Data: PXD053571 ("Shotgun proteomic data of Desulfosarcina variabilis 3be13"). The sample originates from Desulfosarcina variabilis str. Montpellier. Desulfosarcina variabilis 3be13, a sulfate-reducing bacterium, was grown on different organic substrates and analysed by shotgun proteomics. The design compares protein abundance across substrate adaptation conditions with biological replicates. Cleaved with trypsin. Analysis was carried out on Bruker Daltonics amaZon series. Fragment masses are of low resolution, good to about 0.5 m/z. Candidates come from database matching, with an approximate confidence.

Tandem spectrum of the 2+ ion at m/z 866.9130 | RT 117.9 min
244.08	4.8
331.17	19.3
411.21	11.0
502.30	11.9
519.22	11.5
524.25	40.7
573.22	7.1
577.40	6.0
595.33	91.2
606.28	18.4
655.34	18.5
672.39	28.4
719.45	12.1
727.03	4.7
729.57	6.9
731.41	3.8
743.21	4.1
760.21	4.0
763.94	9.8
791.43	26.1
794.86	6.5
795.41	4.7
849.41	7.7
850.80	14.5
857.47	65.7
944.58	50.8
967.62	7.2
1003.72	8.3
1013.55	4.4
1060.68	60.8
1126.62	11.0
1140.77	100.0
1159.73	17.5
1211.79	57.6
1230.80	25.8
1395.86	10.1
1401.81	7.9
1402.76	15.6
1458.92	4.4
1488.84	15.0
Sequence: DC(+57.02)NIAVGGGGILSGMSPK [0.99]
Mods: carbamidomethylation on C2 | Theoretical neutral mass: 1731.8284 Da | Precursor error: -9.8 ppm | Share of listed intensity explained: 39% | Bond coverage: 11 of 17 | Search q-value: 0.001 | Precursor neutral mass: 1731.811 Da | Residues whose order the peaks leave open: D1-C2, G8-I11, G14-M15, P17-K18
Annotation: precursor-H2O++ (857.47), y12 (1060.68), y15++ (672.39), y14 (1230.80), y3 (331.17), b6-H2O (655.34), y6 (606.28), y13 (1159.73), b15 (1402.76), y7 (719.45), y5-NH3 or y11++ (502.30), y5 (519.22), y11 (1003.72), y16++ (729.57), y2 (244.08)